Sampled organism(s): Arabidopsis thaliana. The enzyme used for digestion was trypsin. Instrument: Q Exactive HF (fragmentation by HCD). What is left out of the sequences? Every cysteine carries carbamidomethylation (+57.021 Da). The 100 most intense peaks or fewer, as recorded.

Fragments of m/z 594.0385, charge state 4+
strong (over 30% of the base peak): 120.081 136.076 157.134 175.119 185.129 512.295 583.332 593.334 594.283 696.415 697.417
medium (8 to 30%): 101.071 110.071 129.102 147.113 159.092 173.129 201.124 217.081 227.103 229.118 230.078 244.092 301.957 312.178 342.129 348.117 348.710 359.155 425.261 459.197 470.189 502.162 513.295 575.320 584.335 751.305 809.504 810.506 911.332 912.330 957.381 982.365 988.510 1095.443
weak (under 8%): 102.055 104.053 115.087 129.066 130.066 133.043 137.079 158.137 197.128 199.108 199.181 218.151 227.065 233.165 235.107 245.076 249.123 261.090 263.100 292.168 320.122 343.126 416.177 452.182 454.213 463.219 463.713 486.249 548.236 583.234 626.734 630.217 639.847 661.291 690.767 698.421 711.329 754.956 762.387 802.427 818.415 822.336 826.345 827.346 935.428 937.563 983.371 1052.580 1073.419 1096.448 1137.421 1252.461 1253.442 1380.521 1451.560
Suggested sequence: LASSFHYECPEDQILASLHR
Confidence: confident, 99%
Runners-up: none found
Chemical formula: C104H157N29O33S
Theoretical neutral mass: 2372.1219 Da
Error: +1.2 ppm
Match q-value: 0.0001
Neutral mass: 2372.125 Da
Fragment matches: 101.07 immonium Q | 102.06 immonium E | 110.07 immonium H | 120.08 immonium F | 133.04 immonium C(cam) | 136.08 immonium Y | 137.08 immonium Y iso1 | 157.13 a2 | 158.14 a2 iso1 | 173.13 int. SL-CO | 175.12 y1 | 185.13 b2 | 199.11 int. PE-CO | 201.12 int. SL | 217.08 int. ED-CO | 227.07 int. ED-H2O | 227.10 int. PE | 235.11 int. SF | 244.09 int. DQ | 245.08 int. ED | 292.17 y5(2+) | 312.18 y2 | 342.13 int. PED | 348.71 y6(2+) | 425.26 y3 | 459.20 int. SSFH | 470.19 int. PEDQ | 502.16 int. CPED | 512.30 y4 | 513.30 y4 iso1 | 548.24 b9(2+) | 583.33 y5 | 584.34 y5 iso1 | 639.85 y11(2+) | 661.29 b11(2+) | 696.42 y6 | 697.42 y6 iso1 | 698.42 y6 iso2 | 809.50 y7 | 810.51 y7 iso1 | 935.43 b8 | 937.56 y8 | 1052.58 y9 | 1095.44 b9 | 1096.45 b9 iso1